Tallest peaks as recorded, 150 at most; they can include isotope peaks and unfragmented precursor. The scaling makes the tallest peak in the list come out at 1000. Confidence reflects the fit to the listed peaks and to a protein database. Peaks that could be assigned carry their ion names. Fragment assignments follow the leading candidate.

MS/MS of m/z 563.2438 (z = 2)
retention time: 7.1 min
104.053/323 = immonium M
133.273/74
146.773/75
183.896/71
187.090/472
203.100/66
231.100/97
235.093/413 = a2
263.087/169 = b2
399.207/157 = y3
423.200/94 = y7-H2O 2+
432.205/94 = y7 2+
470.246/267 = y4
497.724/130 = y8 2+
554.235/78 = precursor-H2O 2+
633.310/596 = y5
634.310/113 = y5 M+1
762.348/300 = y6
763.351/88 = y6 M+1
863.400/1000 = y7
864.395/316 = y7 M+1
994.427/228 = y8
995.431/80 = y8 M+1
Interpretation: MMTEYAHSR - confident
Chemical formula: C46H72N14O15S2
Calculated monoisotopic mass: 1124.4743 Da
Bond coverage: 6 of 8
Source protein: Serine acetyltransferase (CPZ25_005135, A0A4P9C5J0)
Protein's organism: Eubacterium maltosivorans
Measured neutral mass: 1124.473 Da
Order not shown by the fragments: H7-R9

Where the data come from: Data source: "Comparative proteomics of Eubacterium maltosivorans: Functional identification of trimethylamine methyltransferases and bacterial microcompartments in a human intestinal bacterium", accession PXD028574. Sample from Eubacterium maltosivorans. Experimental condition: material: cells; medium: basal medium with 2.5 g/L peptone and 2.5 g/L yeast extract; treatment: betaine; dose: 20 mM; time: late exponential phase. Digestion enzyme: trypsin. Instrument = Orbitrap Exploris 480; fragmentation = HCD.